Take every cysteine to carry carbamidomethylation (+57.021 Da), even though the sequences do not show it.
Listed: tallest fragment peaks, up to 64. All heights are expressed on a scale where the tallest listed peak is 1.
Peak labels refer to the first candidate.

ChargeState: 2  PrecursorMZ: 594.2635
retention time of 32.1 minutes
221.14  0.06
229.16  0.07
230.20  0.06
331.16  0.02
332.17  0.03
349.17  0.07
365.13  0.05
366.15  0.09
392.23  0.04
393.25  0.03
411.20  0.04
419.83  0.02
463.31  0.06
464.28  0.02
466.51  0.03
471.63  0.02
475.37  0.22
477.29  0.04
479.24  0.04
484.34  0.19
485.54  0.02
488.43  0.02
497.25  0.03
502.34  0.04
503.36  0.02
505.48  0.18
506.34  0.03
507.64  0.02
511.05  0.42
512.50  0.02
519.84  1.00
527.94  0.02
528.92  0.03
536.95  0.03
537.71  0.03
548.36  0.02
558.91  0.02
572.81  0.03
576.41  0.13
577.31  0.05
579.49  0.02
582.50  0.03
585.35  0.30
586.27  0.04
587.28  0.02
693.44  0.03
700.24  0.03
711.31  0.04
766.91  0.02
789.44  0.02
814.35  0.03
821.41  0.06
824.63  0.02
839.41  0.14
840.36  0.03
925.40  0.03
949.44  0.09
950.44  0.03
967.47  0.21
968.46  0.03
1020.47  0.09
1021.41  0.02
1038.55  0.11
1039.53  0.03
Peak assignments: y2 +AM at 221.14, y3 +Q at 349.17, y4 +Q at 477.29, y7 +HEA at 814.35, b6 at 711.31, b7 +Q at 839.41, b8 +Q at 967.47, b8++ at 484.34, b9 +A at 1038.55, b9++ at 519.84, y3-H2O at 331.16, y3-NH3 at 332.17, b7-H2O at 821.41, b8-H2O at 949.44, b8-H2O++ at 475.37, b9-H2O at 1020.47, b9-H2O++ or b4 at 511.05, parent-H2O++ at 585.35, b7 13C at 840.36, b8 13C at 968.46, b9 13C at 1039.53
Top hit: EMIHEAQQAM - high
Modified residues: none | Formula: C48H78N14O17S2 | Intensity explained: 67% | Cleavages seen: 5 of 9 | Protein match: Clusterin (CLU, P10909) | Protein positions: 249-258 | Protein's organism: Homo sapiens | Measured neutral mass: 1186.512 Da | Termini: one end was not made by the enzyme

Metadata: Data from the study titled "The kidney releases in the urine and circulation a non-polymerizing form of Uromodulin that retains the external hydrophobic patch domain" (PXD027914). The sample derives from Homo sapiens. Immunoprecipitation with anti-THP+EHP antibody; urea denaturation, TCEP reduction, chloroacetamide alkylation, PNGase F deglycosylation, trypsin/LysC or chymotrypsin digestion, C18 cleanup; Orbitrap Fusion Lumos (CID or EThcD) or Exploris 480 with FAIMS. The sample: method: Orbitrap Fusion Lumos, chymotrypsin digest, CID. Protease: chymotrypsin. MS/MS fragmentation: CID. The fragment scans are low resolution (about ±0.5 m/z).